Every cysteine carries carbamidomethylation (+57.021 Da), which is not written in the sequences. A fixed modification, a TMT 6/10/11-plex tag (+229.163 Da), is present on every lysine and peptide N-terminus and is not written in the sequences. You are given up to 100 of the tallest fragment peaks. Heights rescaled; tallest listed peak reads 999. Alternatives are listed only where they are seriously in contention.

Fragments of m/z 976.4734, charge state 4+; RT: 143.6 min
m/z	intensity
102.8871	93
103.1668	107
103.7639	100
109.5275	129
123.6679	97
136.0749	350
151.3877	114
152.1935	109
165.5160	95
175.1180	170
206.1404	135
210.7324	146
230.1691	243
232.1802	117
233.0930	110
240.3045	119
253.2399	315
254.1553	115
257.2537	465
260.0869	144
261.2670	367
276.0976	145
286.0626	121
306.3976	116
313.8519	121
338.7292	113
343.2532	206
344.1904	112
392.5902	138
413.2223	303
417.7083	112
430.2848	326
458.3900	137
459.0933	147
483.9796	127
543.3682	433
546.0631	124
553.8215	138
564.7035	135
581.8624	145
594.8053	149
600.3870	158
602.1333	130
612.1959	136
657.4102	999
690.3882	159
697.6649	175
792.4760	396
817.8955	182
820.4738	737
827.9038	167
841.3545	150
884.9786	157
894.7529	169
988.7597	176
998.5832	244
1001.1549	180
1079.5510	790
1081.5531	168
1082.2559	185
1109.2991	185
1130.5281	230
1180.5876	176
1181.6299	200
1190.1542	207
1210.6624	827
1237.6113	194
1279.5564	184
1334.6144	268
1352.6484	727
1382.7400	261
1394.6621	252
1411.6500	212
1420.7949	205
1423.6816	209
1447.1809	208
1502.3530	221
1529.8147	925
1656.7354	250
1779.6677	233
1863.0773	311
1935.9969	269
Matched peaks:
- 175.1180: y1
- 413.2223: y3
- 998.5832: y6
- 1210.6624: y8
- 1382.7400: y10
- 1529.8147: y11
- 343.2532: b1
- 430.2848: b2
- 543.3682: b3
- 600.3870: b4
- 657.4102: b5
- 820.4738: b6
- 1079.5510: b9
- 1180.5876: b10
- 1237.6113: b11
- 1352.6484: b12
- 1334.6144: b12-18
- 792.4760: a6
- 260.0869: int(SGD)
- 136.0749: Y immonium
- 230.1691: intact tag
Rank 1: LSIGGYSGDTGDSM[+15.9949]SQNNNMVFATPDKLDTHR, 50% / LSIGGYSGDTGDSMSQNNNM[+15.9949]VFATPDKLDTHR, 50%
Precursor neutral mass: 3901.864 Da

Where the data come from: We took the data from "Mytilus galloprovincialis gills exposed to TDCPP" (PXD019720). Sample source (organism): Mytilus galloprovincialis. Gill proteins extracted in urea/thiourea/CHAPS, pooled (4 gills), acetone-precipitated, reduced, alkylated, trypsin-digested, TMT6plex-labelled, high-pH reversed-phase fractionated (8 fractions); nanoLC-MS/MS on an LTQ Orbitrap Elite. Experimental condition: run type: fraction series; material: gills; mixed conditions: control, solvent control (acetone) and TDCPP 10 µg/L at 7 and 28 days; extract: high pH reversed-phase peptide fraction; fraction: fraction 5. Enzyme: trypsin. Analysis was carried out on LTQ Orbitrap Elite.